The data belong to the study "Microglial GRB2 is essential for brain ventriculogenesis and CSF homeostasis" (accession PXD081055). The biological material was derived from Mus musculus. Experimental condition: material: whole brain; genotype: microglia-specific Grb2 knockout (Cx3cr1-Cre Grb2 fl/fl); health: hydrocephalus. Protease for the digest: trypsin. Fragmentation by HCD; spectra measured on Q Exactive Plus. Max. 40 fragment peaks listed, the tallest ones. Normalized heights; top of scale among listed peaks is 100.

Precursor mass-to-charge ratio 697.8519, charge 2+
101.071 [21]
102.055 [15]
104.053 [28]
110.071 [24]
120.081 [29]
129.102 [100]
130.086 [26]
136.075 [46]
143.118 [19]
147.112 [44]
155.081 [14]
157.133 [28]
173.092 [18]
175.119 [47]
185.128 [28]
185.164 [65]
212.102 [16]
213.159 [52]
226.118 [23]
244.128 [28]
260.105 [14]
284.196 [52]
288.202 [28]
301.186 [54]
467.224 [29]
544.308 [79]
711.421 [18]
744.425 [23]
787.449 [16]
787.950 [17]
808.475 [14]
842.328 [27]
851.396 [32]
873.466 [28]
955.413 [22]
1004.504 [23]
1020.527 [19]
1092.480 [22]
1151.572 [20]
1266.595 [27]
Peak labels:
129.102  y1-18
544.308  y5
147.112  y1
851.396  b7
120.081  immonium F
104.053  immonium M
244.128  b2
873.466  y8
1266.595  y11
130.086  y1-17
226.118  b2-18
744.425  y7
1004.504  y9
1151.572  y10
102.055  immonium E
Peptide call: KDFMESLPNSVK (99%)
Elemental formula: C61H99N15O20S | Monoisotopic mass: 1393.6912 Da | Cleavages seen: 7 of 11 | Protein: Nucleosome assembly protein 1-like 5 (Nap1l5, Q9JJF0) | Position in protein: 54-65 | Neutral mass: 1393.689 Da